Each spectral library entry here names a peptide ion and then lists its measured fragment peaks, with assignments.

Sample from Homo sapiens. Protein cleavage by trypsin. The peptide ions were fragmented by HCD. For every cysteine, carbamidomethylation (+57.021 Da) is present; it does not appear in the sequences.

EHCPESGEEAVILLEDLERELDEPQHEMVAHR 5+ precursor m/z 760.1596
102.0555	10.2 a1
175.1191	8.0 y1
185.1650	6.3
199.1807	8.9 int(IL-28)
227.1754	7.0 int(IL)
427.1396	7.6 b3
440.2163	8.7 y7^2
463.6687	7.8 b8^2
528.1906	26.0 b9^2
552.7725	19.3 y9^2
554.7043	12.4 b10-18^2
563.7093	57.0 b10^2
608.2885	25.5 y10-18^2
613.2439	36.3 b11^2
613.3237	6.3 y5
617.2938	45.9 y10^2
653.2357	8.2 b5
669.7857	16.3 b12^2
702.0013	7.5 y17^3
702.3350	13.1 y17^3 iso1
726.3275	6.5 b13^2
742.3673	7.8 y6
745.0155	37.5 y18^3
782.7105	81.6 y19^3
797.2885	6.5 b7
820.4052	98.3 y20^3
852.4297	6.2
858.0999	100.0 y21^3
879.4264	6.4 y7
891.1223	28.3 y22^3
914.8010	19.3 y23^3
926.3327	14.8 b8
957.8148	8.9 y24^3
1055.3748	13.8 b9
1108.4009	8.4 b10-18
1113.5436	6.7
1126.4114	39.4 b10
1225.4803	27.8 b11
1226.6254	9.0
1339.7097	10.1
Probability correct: 98%